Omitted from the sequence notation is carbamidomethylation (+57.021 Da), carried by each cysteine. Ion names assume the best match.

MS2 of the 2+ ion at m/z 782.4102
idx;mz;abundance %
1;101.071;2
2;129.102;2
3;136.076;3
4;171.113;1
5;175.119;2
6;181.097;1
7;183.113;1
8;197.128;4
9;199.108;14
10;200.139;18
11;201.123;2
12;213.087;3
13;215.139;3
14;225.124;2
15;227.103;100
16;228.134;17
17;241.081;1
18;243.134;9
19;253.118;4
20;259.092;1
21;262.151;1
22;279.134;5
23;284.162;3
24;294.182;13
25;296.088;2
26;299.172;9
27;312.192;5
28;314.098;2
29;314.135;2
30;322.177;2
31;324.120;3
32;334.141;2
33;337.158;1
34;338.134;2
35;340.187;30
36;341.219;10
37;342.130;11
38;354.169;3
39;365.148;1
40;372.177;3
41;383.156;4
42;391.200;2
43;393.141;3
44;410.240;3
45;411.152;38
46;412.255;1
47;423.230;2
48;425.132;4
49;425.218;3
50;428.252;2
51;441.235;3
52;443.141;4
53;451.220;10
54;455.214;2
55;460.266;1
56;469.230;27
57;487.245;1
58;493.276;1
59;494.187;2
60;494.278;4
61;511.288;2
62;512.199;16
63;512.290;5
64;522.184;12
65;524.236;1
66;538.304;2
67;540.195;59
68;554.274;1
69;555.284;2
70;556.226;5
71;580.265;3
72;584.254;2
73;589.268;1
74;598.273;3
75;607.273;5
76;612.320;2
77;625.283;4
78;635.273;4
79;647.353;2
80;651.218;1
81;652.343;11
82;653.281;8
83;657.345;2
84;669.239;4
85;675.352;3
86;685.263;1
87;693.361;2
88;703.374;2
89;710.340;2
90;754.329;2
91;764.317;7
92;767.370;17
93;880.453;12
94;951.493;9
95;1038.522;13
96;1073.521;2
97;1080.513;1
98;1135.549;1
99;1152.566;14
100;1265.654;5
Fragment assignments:
175.119,y1
262.151,y2
425.218,y3
538.304,y4
652.343,y5
767.370,y6
880.453,y7
951.493,y8
1038.522,y9
1152.566,y10
1265.654,y11
171.113,b2
299.172,b3
412.255,b4
1135.549,y10-NH3
101.071,Imm-Q
136.076,Imm-Y
Peptide matches: {"IGQLNSAIDNIYSR": "very strong"}
Theoretical neutral mass: 1562.8053 Da | Bond coverage: 12 of 13 | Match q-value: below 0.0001 | Measured neutral mass: 1562.806 Da

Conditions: Biological source: Lathyrus oleraceus. Sample conditions: material: chloroplast membrane fraction; extract: sucrose gradient membrane fraction, in-gel tryptic digest. Digestion of the proteins employed trypsin. Spectra from Orbitrap Eclipse.